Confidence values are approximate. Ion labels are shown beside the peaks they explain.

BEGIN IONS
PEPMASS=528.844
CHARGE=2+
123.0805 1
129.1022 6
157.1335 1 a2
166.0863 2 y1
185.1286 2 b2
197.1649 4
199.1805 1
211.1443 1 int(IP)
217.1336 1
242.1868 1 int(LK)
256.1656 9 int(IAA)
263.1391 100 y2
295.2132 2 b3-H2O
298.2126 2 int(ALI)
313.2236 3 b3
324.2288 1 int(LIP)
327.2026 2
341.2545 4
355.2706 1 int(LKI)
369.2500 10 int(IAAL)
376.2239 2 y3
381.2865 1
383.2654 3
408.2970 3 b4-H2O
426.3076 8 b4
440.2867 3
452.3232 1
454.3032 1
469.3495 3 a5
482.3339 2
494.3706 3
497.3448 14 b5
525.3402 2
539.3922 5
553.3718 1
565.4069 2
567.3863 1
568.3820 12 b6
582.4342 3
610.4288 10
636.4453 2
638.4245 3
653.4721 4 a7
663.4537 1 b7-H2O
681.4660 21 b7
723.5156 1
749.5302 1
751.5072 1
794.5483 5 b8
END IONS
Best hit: ALKIAALIPF [0.99]
PTMs: none
Chemical formula: C53H89N11O11
Theoretical neutral mass: 1055.6743 Da
Share of listed intensity explained: 76%
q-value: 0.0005
Protein: Cytochrome c domain-containing protein (cyc-1, Q18853)
Position in protein: 241-250
Order not shown by the fragments: A1-L2

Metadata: The analysed material came from Caenorhabditis elegans. The study asks whether the disordered C-terminal domain of the synaptonemal complex protein SYP-4 carries phosphorylation sites that regulate meiotic crossovers in C. elegans. HA-tagged SYP-4 was immunoprecipitated from meiotic nuclei of synchronised young adults (three biological replicates; two trypsin-digested, one chymotrypsin-digested) and analysed for phosphosites. There are no treatment or genotype comparisons. Experimental condition: strain: syp-4::ha(ie29); gfp::cosa-1(meIs8); genotype: HA-tagged SYP-4, GFP-tagged COSA-1; material: meiotic nuclei from germline; time: young adult (48 hours after L1); medium: peptone-enriched nematode growth medium with E. coli OP50; treatment: bait: anti-HA antibody (SYP-4::HA); extract: anti-HA immunoprecipitation, in-gel digestion. The digest was prepared with chymotrypsin.